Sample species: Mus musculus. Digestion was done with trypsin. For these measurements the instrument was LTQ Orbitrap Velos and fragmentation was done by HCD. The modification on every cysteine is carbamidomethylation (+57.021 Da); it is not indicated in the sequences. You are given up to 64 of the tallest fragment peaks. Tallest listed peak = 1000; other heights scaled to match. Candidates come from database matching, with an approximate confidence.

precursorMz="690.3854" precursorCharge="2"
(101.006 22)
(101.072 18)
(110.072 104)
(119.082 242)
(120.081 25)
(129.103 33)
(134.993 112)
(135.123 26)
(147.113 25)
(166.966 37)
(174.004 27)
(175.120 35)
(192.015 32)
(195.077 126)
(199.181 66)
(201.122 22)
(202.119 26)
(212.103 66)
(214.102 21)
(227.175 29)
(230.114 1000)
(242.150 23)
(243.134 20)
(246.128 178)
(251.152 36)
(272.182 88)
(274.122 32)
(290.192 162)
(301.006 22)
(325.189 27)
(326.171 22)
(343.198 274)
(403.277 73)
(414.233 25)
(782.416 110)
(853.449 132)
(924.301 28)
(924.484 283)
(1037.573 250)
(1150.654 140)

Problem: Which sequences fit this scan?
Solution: TQILAASYELHK(+6)
Match confidence: very high

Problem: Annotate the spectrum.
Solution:
- y2, 290.192
- y3, 403.277
- y6, 782.416
- y7, 853.449
- y8, 924.484
- y9, 1037.573
- y10, 1150.654
- b2, 230.114
- b3, 343.198
- y1-H2O, 135.123
- y2-H2O, 272.182
- b2-H2O, 212.103
- b3-H2O, 325.189
- b3-NH3, 326.171
- a2, 202.119
- internal IL-CO, 199.181
- internal IL, 227.175
- internal QI, 242.150
- internal EL, 243.134
- internal LH, 251.152
- imm Q, 101.072
- imm H, 110.072

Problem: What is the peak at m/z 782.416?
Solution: That's y6 at m/z 782.416, in other words the last 6 residues (SYELHK), charge 1+.

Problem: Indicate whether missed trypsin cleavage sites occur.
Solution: No, none.